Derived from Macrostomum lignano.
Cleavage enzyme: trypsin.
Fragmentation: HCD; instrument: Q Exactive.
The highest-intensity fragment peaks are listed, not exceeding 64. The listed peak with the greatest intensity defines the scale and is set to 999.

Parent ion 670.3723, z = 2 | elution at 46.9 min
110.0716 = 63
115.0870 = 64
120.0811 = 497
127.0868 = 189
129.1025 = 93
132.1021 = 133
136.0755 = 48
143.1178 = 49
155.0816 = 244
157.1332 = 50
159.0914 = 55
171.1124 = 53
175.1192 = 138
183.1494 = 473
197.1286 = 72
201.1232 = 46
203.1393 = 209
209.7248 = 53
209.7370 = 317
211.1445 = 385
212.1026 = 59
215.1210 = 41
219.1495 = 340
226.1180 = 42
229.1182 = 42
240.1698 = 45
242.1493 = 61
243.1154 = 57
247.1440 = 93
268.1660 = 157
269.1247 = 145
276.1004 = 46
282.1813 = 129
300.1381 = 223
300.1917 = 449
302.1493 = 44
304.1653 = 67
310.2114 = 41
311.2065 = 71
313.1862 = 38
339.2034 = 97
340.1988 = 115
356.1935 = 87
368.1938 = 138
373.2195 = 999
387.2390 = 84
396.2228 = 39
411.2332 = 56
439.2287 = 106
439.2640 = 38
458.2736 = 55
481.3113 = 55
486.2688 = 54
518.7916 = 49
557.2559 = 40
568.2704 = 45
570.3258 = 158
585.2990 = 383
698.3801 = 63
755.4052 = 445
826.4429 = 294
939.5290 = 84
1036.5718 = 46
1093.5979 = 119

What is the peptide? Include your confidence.
VFGPLAGLPDPTR
Posterior probability: 0.99

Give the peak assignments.
Imm-F at 120.08, internal GP-CO at 127.09, internal GL-CO at 143.12, internal GP at 155.08, internal GL at 171.11, y1 at 175.12, internal PL-CO at 183.15, internal PL at 211.14, a2 at 219.15, internal LAG at 242.15, b2 at 247.14, internal GPL at 268.17, internal PLA at 282.18, internal FGP at 302.15, b3 at 304.17, internal GPLA at 339.20, y3-NH3 at 356.19, y3 at 373.22, y10^2+ at 518.79, y5-NH3 at 568.27, y5 at 585.30, y6 at 698.38, y7 at 755.41, y8 at 826.44, y9 at 939.53, y10 at 1036.57, y11 at 1093.60

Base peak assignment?
At m/z 373.2195 the ion is y3, which denotes the last 3 residues (PTR), charge 1+.